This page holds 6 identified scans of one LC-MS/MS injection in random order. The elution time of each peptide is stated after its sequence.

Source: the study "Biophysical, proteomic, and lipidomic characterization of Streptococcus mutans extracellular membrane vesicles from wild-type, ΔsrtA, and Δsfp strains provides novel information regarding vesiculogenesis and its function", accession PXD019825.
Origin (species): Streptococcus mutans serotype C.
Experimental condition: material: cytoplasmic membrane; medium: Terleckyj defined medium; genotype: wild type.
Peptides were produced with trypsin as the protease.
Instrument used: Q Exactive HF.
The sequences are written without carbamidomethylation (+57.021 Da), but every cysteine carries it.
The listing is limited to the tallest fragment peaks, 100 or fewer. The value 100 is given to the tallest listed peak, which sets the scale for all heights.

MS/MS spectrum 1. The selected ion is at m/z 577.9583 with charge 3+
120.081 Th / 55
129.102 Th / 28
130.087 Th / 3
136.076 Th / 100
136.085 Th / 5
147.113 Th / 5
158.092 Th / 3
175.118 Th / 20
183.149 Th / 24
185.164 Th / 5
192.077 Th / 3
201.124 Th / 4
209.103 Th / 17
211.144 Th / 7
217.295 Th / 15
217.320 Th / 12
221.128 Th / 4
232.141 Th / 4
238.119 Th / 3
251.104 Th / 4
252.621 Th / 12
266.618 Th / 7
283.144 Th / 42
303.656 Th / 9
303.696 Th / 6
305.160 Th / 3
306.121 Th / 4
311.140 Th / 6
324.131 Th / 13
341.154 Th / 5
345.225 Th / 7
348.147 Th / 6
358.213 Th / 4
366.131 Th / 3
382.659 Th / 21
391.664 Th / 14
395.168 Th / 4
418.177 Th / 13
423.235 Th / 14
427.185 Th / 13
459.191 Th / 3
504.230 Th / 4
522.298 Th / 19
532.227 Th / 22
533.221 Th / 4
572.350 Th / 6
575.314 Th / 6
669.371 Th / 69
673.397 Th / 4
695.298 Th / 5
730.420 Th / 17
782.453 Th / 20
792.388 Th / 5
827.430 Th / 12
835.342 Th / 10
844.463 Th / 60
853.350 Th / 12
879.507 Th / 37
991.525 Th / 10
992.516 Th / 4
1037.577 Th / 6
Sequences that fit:
- AHDAHYSAPIFVTFR (prob. 0.99)
What each peak is:
mz,ion
120.081,Imm-F
136.076,Imm-Y
158.092,y(1)-NH3+
175.118,y(1)+
183.149,internal PI-CO
201.124,internal VT
209.103,b(2)+
211.144,internal PI
251.104,internal YS
266.618,b(5)++
305.160,y(2)-NH3+
306.121,b(3)-H2O+
324.131,b(3)+
348.147,b(6)++
358.213,internal PIF
382.659,b(7)-H2O++
391.664,b(7)++
395.168,b(4)+
418.177,b(8)-H2O++
423.235,y(3)+
427.185,b(8)++
504.230,a(5)+
522.298,y(4)+
532.227,b(5)+
669.371,y(5)+
695.298,b(6)+
782.453,y(6)+
835.342,b(8)-H2O+
853.350,b(8)+
879.507,y(7)+
1037.577,y(9)+
Retention time: 59.8 min

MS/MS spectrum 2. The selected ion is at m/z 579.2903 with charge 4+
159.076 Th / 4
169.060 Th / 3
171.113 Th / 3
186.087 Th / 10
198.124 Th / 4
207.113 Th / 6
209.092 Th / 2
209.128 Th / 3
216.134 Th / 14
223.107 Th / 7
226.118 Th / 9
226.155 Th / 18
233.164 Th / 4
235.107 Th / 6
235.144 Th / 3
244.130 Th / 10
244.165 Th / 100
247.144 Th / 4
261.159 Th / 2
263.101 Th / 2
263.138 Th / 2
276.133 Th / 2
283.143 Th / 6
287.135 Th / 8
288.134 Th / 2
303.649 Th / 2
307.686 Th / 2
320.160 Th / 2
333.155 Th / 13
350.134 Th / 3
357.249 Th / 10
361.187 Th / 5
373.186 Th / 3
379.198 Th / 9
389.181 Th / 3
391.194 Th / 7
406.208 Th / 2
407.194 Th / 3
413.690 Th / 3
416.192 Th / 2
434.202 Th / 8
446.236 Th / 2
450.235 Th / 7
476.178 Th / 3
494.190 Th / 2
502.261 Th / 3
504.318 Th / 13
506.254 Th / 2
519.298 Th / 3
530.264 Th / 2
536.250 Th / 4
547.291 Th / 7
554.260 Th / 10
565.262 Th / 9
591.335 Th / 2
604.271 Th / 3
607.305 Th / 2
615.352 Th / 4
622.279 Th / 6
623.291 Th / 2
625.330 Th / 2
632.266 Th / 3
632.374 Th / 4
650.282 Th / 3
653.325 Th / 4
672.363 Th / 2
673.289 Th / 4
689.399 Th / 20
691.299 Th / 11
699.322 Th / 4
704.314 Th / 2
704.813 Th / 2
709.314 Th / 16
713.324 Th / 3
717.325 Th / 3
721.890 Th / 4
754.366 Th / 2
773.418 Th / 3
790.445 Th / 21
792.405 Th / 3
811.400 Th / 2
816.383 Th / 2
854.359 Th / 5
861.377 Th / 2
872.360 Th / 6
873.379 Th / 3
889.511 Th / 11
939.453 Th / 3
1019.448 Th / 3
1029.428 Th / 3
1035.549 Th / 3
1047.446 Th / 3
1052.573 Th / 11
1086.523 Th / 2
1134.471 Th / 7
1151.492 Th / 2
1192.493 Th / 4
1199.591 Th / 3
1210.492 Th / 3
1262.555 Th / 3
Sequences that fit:
- SKYADGSYFDKYVTGQFIPK (prob. 0.99)
What each peak is:
mz,ion
159.076,internal TG
186.087,internal GQ
198.124,b(2)-H2O+
207.113,internal YA-CO
216.134,b(2)+
226.155,y(2)-H2O+
233.164,internal FI-CO
235.107,internal YA
235.144,internal YV-CO
244.130,internal DK
244.165,y(2)+
261.159,internal FI
263.101,internal FD
263.138,internal YV
276.133,internal QF
287.135,internal TGQ
333.155,internal GQF
350.134,internal YAD
357.249,y(3)+
361.187,b(3)-H2O+
379.198,b(3)+
391.194,internal FDK
407.194,internal DKY
434.202,internal TGQF
446.236,internal GQFI
450.235,b(4)+
504.318,y(4)+
554.260,internal YFDK
565.262,b(5)+
615.352,y(5)-NH3+
622.279,b(6)+
632.374,y(5)+
672.363,y(6)-NH3+
689.399,y(6)+
691.299,b(7)-H2O+
704.314,b(12)-H2O++
704.813,b(12)-NH3++
709.314,b(7)+
713.324,b(12)++
721.890,y(12)++
773.418,y(7)-NH3+
790.445,y(7)+
854.359,b(8)-H2O+
889.511,y(8)+
1019.448,b(9)+
1035.549,y(9)-NH3+
1052.573,y(9)+
1134.471,b(10)+
1262.555,b(11)+
Retention time: 78.3 min

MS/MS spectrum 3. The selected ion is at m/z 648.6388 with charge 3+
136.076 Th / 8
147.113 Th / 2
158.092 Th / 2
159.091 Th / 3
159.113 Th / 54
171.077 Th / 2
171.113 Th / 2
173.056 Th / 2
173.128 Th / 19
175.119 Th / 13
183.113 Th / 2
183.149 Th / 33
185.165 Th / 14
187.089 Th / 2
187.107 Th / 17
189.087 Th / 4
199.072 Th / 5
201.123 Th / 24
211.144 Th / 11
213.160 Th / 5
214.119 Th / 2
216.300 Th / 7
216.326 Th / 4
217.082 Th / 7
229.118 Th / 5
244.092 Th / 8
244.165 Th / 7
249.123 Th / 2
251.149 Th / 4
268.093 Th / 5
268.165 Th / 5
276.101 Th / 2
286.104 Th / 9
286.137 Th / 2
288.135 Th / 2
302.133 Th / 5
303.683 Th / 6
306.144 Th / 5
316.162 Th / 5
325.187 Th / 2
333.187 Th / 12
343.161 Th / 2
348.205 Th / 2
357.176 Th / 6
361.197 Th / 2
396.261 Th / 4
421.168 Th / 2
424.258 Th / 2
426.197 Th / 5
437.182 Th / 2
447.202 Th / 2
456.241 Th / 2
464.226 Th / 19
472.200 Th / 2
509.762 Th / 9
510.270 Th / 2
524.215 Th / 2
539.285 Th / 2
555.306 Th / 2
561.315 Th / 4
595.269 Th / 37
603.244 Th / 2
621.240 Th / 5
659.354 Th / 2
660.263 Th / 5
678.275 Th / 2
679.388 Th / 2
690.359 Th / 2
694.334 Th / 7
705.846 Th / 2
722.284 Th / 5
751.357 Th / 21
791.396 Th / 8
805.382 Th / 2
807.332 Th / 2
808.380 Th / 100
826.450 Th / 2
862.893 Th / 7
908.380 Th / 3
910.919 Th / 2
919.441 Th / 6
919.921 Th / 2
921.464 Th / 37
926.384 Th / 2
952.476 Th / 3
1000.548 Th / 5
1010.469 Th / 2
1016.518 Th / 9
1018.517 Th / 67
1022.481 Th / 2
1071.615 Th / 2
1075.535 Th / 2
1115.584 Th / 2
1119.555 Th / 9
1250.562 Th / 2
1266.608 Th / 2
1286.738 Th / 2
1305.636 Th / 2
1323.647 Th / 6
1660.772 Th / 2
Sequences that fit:
- SVDTSMGFTPLGGVMMGTR (prob. 0.99)
What each peak is:
mz,ion
158.092,y(1)-NH3+
159.113,a(2)+
171.077,internal TS-H2O
171.113,internal LG
175.119,y(1)+
183.149,internal PL-CO
187.107,b(2)+
189.087,internal TS
199.072,internal DT-H2O
211.144,internal PL
214.119,internal GGV
217.082,internal DT
249.123,internal FT
268.165,internal PLG
276.101,internal SMG
288.135,internal GVM
302.133,b(3)+
306.144,internal GFT
316.162,y(3)-NH3+
325.187,internal PLGG
333.187,y(3)+
424.258,internal PLGGV
437.182,internal MGFT
447.202,y(4)-NH3+
464.226,y(4)+
472.200,b(5)-H2O+
509.762,y(10)++
595.269,y(5)+
603.244,b(6)-H2O+
660.263,b(7)-H2O+
678.275,b(7)+
694.334,y(6)+
751.357,y(7)+
807.332,b(8)-H2O+
808.380,y(8)+
908.380,b(9)-H2O+
919.921,y(18)-H2O++
921.464,y(9)+
926.384,b(9)+
1018.517,y(10)+
1119.555,y(11)+
1250.562,b(13)+
1305.636,y(13)-H2O+
1323.647,y(13)+
Retention time: 99.4 min

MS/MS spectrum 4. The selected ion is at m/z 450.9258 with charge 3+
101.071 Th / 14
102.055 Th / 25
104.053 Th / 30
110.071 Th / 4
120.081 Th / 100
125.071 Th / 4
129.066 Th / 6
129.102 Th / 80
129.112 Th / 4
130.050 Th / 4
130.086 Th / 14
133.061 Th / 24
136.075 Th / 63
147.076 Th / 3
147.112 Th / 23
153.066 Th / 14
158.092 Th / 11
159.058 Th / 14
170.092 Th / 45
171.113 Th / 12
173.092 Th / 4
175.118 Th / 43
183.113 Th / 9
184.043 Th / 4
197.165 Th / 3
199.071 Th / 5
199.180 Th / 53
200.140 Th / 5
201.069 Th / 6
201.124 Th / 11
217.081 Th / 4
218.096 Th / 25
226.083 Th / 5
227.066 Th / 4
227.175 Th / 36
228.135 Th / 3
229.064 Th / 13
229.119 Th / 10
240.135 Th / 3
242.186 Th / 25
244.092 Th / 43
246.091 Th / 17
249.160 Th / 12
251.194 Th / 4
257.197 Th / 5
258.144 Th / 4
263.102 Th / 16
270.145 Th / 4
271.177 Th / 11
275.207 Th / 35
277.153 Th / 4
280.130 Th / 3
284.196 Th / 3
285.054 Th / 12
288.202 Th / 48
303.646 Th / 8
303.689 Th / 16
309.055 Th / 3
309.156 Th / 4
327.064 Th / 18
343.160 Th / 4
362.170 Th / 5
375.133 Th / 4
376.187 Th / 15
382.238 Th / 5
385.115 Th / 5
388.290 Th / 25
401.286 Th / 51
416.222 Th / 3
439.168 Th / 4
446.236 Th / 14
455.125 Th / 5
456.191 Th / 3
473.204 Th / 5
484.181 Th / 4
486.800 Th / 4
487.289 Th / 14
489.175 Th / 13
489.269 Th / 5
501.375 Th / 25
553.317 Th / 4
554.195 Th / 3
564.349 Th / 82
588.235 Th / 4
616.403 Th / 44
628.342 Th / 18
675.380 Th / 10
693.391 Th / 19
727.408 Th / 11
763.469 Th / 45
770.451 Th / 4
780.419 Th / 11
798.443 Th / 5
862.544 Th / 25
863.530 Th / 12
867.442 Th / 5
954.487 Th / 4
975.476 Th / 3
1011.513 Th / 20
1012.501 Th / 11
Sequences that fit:
- LLIGSSSEYILR (prob. 0.99)
What each peak is:
mz,ion
102.055,Imm-E
129.112,Imm-R
136.075,Imm-Y
158.092,y(1)-NH3+
175.118,y(1)+
199.180,a(2)+
227.175,b(2)+
240.135,internal IGS-H2O
258.144,internal IGS
271.177,y(2)-NH3+
284.196,internal LIG
288.202,y(2)+
401.286,y(3)+
564.349,y(4)+
675.380,y(5)-H2O+
693.391,y(5)+
780.419,y(6)+
954.487,y(8)+
1011.513,y(9)+
Probably mixed in: NMDQVFDILKK, 3+, precursor 450.91. Ions: y(1)+ 147.112, b(2)+ 246.091, y(2)+ 275.207, y(3)+ 388.290, b(4)+ 489.175, y(4)+ 501.375, y(5)+ 616.403, y(6)+ 763.469
Retention time: 77.5 min

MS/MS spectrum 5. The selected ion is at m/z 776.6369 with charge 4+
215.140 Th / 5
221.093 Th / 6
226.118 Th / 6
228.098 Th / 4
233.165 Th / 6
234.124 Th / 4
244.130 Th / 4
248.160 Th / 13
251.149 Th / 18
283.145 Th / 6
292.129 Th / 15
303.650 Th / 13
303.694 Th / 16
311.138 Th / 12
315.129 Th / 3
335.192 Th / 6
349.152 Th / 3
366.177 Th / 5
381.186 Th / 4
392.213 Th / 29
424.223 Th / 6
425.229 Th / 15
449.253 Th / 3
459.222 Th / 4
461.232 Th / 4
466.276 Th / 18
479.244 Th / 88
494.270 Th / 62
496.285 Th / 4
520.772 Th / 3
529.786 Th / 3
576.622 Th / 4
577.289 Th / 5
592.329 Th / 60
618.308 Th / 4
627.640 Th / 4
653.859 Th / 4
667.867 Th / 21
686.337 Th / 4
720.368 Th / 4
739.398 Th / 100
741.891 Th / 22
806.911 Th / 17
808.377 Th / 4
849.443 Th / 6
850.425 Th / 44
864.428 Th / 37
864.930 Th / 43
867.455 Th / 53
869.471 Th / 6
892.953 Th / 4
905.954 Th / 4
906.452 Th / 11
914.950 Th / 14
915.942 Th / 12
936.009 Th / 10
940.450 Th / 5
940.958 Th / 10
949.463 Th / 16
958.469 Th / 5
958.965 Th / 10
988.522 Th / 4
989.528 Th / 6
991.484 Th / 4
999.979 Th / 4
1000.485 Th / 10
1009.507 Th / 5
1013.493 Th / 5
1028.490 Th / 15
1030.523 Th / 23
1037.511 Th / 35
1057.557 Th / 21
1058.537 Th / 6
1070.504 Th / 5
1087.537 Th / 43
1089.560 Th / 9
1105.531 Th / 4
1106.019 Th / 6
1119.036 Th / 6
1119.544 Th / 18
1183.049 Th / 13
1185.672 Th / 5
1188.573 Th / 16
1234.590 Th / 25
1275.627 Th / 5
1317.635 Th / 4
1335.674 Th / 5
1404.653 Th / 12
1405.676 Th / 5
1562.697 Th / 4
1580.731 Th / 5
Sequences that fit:
- KDIHPEYRPVVFMDTSTGYQFLSGSTK (prob. 0.99)
What each peak is:
mz,ion
221.093,internal GY
226.118,b(2)-H2O+
244.130,b(2)+
248.160,y(2)+
251.149,internal IH
292.129,internal YQ
335.192,y(3)+
349.152,internal GYQ
366.177,internal DIH
392.213,y(4)+
425.229,y(8)-H2O++
461.232,y(5)-H2O+
466.276,a(4)+
479.244,y(5)+
494.270,b(4)+
576.622,b(14)+++
592.329,y(6)+
667.867,b(11)++
720.368,b(6)+
739.398,y(7)+
806.911,b(13)++
849.443,y(8)-H2O+
850.425,y(8)-NH3+
864.428,b(14)++
864.930,b(14)++ iso1
867.455,y(8)+
905.954,b(15)-H2O++
906.452,b(15)-NH3++
914.950,b(15)++
949.463,b(16)-H2O++
958.469,b(16)++
958.965,b(16)++ iso1
999.979,b(17)-H2O++
1000.485,b(17)-NH3++
1013.493,y(9)-NH3+
1028.490,b(18)-H2O++
1030.523,y(9)+
1037.511,b(18)++
1070.504,y(10)-NH3+
1087.537,y(10)+
1119.036,b(19)++
1119.544,b(9)-NH3+
1183.049,b(20)++
1188.573,y(11)+
1275.627,y(12)+
Retention time: 81.1 min

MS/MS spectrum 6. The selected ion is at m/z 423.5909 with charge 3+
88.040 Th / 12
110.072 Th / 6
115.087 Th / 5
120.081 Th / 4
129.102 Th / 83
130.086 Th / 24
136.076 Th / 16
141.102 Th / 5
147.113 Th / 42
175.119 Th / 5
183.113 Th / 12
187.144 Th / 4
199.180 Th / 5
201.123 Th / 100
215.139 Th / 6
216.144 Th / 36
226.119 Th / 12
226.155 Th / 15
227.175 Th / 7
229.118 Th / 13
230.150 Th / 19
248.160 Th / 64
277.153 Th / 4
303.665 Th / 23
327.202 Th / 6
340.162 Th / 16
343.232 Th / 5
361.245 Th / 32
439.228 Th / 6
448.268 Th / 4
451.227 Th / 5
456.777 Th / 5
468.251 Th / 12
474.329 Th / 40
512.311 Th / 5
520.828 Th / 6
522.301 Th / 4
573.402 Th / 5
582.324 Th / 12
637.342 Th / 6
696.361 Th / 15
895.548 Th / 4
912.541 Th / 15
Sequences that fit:
- DLKPQNVLLTK (prob. 0.99)
What each peak is:
mz,ion
88.040,a(1)+
129.102,y(1)-H2O+
130.086,y(1)-NH3+
147.113,y(1)+
187.144,internal LT-CO
199.180,internal LL-CO
201.123,a(2)+
215.139,internal LT
226.119,internal PQ
226.155,internal KP
227.175,internal LL
229.118,b(2)+
230.150,y(2)-H2O+
248.160,y(2)+
327.202,internal NVL
340.162,internal PQN
343.232,y(3)-H2O+
361.245,y(3)+
439.228,internal PQNV
448.268,y(8)-NH3++
456.777,y(8)++
474.329,y(4)+
512.311,y(9)-NH3++
520.828,y(9)++
573.402,y(5)+
582.324,b(5)+
696.361,b(6)+
912.541,y(8)+
Retention time: 47.1 min